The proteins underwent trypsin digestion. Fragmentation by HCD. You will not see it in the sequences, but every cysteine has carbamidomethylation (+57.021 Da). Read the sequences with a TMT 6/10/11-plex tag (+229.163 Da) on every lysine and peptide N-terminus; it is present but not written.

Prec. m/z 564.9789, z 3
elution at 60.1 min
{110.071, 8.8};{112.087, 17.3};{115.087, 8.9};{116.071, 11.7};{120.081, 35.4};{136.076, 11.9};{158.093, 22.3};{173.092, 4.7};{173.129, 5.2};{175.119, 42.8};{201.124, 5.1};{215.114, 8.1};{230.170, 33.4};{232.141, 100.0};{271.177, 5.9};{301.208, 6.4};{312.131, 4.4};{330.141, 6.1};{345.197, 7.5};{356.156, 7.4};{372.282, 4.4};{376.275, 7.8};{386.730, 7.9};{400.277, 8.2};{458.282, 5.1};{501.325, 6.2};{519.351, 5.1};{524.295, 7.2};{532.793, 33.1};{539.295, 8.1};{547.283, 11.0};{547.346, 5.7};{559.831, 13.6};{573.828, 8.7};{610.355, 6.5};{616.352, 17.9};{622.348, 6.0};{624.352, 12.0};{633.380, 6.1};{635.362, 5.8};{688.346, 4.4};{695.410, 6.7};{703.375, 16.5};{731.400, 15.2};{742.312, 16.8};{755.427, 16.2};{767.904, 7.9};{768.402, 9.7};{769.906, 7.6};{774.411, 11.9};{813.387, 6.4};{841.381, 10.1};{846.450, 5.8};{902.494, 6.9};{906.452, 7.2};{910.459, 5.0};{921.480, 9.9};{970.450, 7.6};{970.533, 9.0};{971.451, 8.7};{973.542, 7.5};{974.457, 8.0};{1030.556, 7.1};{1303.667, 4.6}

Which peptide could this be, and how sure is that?
GITDRFAGVTVDGR, 99%

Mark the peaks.
- immonium R-NH3, 112.087
- immonium F, 120.081
- y(1)-NH3+, 158.093
- internal-VT-CO, 173.129
- y(1)+, 175.119
- internal-VT, 201.124
- y(2)-NH3+, 215.114
- whole tag, 230.170
- y(2)+, 232.141
- y(3)-NH3+, 330.141
- a(2)+, 372.282
- b(5)++, 386.730
- b(2)+, 400.277
- b(3)+, 501.325
- b(8)++, 524.295
- y(10)++, 539.295
- y(5)+, 547.283
- b(9)++, 573.828
- b(4)+, 616.352
- b(10)++, 624.352
- y(7)+, 703.375
- b(12)++, 731.400
- b(5)-NH3+, 755.427
- y(8)+, 774.411
- b(6)-NH3+, 902.494
- y(9)+, 921.480
- b(8)-NH3+, 1030.556

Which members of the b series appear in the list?
b2, b3, b4, b5, b8, b9, b10 and b12.